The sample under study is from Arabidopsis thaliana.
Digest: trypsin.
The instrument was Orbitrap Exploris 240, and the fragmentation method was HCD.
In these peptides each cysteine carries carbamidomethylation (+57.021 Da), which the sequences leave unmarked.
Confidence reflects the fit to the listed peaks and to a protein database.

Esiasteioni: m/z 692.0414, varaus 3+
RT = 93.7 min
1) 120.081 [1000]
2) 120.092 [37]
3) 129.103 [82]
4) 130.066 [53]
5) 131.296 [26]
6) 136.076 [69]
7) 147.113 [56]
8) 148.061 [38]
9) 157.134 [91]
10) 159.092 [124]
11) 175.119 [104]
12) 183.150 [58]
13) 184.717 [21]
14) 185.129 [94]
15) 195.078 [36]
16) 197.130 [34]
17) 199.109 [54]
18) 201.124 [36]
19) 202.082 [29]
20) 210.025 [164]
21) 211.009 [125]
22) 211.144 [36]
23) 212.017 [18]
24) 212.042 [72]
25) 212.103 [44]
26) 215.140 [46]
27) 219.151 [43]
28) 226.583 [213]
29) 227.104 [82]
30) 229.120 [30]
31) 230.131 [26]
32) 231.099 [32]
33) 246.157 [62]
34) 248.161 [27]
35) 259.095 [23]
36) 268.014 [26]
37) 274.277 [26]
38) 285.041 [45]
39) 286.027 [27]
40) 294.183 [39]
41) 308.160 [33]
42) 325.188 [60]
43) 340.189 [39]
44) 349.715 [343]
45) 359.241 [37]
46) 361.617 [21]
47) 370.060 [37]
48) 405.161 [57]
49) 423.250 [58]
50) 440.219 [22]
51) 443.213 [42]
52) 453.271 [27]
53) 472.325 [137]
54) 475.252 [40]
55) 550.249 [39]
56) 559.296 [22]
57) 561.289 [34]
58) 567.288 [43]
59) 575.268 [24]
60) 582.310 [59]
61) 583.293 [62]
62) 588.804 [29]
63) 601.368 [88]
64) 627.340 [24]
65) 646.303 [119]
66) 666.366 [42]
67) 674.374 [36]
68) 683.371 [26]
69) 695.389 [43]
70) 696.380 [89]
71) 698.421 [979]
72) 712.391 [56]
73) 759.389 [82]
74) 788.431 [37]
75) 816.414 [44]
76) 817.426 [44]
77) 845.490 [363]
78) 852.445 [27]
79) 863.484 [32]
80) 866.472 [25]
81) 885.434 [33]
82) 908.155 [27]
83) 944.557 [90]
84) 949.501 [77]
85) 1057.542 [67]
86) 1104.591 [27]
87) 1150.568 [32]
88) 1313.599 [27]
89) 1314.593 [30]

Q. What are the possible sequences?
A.
  LAEELGVVISNPWVSWFK (99%)

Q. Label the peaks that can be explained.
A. 120.08 = imm. F, 129.10 = y1-H2O, 147.11 = y1, 157.13 = a2, 159.09 = imm. W, 185.13 = b2, 294.18 = y2, 443.21 = b4, 475.25 = y7²⁺, 666.37 = y5, 712.39 = b7, 852.45 = y6, 949.50 = y7, 1150.57 = y9

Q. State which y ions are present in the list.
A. y1, y2, y5, y6, y7 and y9.

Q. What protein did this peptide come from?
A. Dicarboxylate transporter 2.1, chloroplastic (DIT2-1, Q9FMF7), residues 293 to 310; the same sequence is also encoded elsewhere (other genes: 2).

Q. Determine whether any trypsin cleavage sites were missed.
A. No missed sites.

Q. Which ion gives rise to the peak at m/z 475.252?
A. Assignment for m/z 475.252: y7²⁺, i.e. the last 7 residues (PWVSWFK), charge 2+.